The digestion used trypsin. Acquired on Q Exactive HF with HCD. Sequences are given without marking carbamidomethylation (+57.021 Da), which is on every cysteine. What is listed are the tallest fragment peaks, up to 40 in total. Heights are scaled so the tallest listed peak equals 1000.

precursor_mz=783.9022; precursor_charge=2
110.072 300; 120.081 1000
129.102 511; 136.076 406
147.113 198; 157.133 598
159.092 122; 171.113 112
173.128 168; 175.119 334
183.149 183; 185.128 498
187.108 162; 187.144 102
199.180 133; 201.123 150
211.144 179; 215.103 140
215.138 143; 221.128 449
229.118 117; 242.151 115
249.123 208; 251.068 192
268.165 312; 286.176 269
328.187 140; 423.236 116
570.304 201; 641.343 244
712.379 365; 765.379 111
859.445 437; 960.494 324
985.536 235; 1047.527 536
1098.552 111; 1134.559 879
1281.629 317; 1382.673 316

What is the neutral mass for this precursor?
1565.790 Da, which is the difference m/z − 1.00728 multiplied by 2.

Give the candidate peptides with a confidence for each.
AITFSSTFAAFFTR
Certainty: secure
Other contenders: none

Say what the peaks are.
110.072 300 none; 120.081 1000 Imm-F
129.102 511 none; 136.076 406 none
147.113 198 none; 157.133 598 a2
159.092 122 none; 171.113 112 none
173.128 168 none; 175.119 334 y1
183.149 183 none; 185.128 498 b2
187.108 162 none; 187.144 102 int(IT-CO)
199.180 133 none; 201.123 150 none
211.144 179 none; 215.103 140 none
215.138 143 int(IT); 221.128 449 int(TF-CO)
229.118 117 none; 242.151 115 none
249.123 208 int(TF); 251.068 192 none
268.165 312 b3-H2O; 286.176 269 b3
328.187 140 none; 423.236 116 y3
570.304 201 y4; 641.343 244 y5
712.379 365 y6; 765.379 111 none
859.445 437 y7; 960.494 324 y8
985.536 235 none; 1047.527 536 y9
1098.552 111 none; 1134.559 879 y10
1281.629 317 y11; 1382.673 316 y12